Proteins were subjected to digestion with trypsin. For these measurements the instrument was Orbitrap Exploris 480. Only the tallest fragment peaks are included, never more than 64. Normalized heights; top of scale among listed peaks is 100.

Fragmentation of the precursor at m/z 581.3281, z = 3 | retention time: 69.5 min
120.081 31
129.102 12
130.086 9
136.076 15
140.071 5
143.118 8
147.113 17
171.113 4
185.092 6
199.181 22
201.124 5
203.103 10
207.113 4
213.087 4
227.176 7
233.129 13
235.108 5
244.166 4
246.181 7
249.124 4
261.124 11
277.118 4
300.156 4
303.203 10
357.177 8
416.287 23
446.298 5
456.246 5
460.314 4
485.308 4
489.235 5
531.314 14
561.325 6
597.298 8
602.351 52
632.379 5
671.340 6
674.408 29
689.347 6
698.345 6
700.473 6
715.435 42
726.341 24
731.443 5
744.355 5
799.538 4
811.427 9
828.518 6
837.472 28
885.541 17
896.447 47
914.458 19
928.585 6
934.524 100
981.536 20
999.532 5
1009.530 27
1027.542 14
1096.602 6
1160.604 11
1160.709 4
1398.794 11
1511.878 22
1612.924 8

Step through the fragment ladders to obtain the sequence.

The precursor ion (m/z 581.3281, charge 3+) has a neutral mass of 1740.962 Da.

Here is the y series, read from the C-terminus and starting from water plus a proton (19.018):
y1 147.113: +128.095 = K
y2 246.181: +99.068 = V
y3 303.203: +57.022 = G
y4 416.287: +113.084 = L/I
y5 531.314: +115.027 = D
y6 602.351: +71.037 = A
y7 715.435: +113.084 = L/I
y8 828.518: +113.083 = L/I
y9 885.541: +57.023 = G
y(n) 1398.794: +513.253 = an unread stretch
y(n) 1511.878: +113.084 = L/I
y(n) 1612.924: +101.046 = T
MH+ minus the last y ion: 129.05 = E

b ladder as read from the N-terminus, with a proton (1.007) as the base:
b(n) 744.355: +743.348 = an unread stretch
b(n) 914.458: +170.103 = a gap (could be A + V, or G + L/I, in either order)
b(n) 1027.542: +113.084 = L/I

Across the two ladders, b 744.355 to the complement of y 1398.794: 400.17 = an unread stretch
Across the two ladders, b 744.355 to the complement of y 885.541: 113.08 = L/I

From these steps alone: ETL[gap 400.17]LGLLADLGVK. L stands for leucine or isoleucine, which have the same mass.

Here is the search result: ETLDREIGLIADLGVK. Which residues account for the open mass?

DRE accounts for the 400.17 gap (calc. 400.171).
Its calculated mass is 1740.962 Da, and the precursor gives 1740.962.

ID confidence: near certain
Ions assigned:
m/z 129.102: y1-H2O
m/z 130.086: y1-NH3
m/z 143.118: IG-CO internal
m/z 147.113: y1
m/z 171.113: IG internal
m/z 199.181: LI-CO internal
m/z 203.103: a2
m/z 213.087: b2-H2O
m/z 227.176: LI internal
m/z 246.181: y2
m/z 300.156: EIG internal
m/z 303.203: y3
m/z 357.177: ADLG internal
m/z 416.287: y4
m/z 531.314: y5
m/z 597.298: b5-H2O
m/z 602.351: y6
m/z 715.435: y7
m/z 726.341: b6-H2O
m/z 744.355: b6
m/z 828.518: y8
m/z 885.541: y9
m/z 896.447: b8-H2O
m/z 914.458: b8
m/z 1009.530: b9-H2O
m/z 1027.542: b9
m/z 1398.794: y13
m/z 1511.878: y14
m/z 1612.924: y15